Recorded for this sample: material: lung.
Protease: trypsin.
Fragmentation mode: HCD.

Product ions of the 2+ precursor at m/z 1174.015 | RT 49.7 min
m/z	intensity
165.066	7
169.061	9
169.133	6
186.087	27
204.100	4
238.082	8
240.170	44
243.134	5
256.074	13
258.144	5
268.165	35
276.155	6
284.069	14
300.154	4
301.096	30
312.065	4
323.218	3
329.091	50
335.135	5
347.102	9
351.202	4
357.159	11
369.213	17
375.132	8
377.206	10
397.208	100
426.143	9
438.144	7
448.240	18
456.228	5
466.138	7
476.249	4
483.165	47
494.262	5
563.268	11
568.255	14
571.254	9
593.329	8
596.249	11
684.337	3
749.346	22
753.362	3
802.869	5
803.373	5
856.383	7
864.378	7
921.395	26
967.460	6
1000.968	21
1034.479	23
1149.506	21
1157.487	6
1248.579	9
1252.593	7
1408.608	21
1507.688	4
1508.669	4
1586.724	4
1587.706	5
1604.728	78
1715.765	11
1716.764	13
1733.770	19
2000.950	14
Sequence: E[Carbamidomethyl]C[Carbamidomethyl]PGIEPVC[Carbamidomethyl]VDLGDWDATEK (confidence 0.70); alternatively [Carbamidomethyl]-EC[Carbamidomethyl]PGIEPVC[Carbamidomethyl]VDLGDWDATEK (confidence 0.20)
Too few site-determining ions to place the modification firmly.
Ions assigned (best match):
y2 276.16
y3 377.21
y4 448.24
y5 563.27
y6 749.35
y7 864.38
y8 921.40
y9 1034.48
y10 1149.51
y11 1248.58
y12 1408.61
y14 1604.73
y14²⁺ 802.87
y15 1733.77
y18²⁺ 1000.97
b2 347.10
y2-H2O 258.14
y14-H2O 1586.72
y14-NH3 1587.71
y15-H2O 1715.77
b2-H2O 329.09
b3-H2O 426.14
b4-H2O 483.17
b5-H2O 596.25
int(IE) 243.13
int(PGI) 268.17
int(GIE) 300.15
int(PVC[Carbamidomethyl]) 357.16
int(C[Carbamidomethyl]VD) 375.13
int(PGIE) 397.21
int(PVC[Carbamidomethyl]V) 456.23
int(PGIEP) 494.26
int(PVC[Carbamidomethyl]VD) 571.25
int(PGIEPV) 593.33
int(PVC[Carbamidomethyl]VDL) 684.34
y14²⁺ 13C 803.37
y15-H2O 13C 1716.76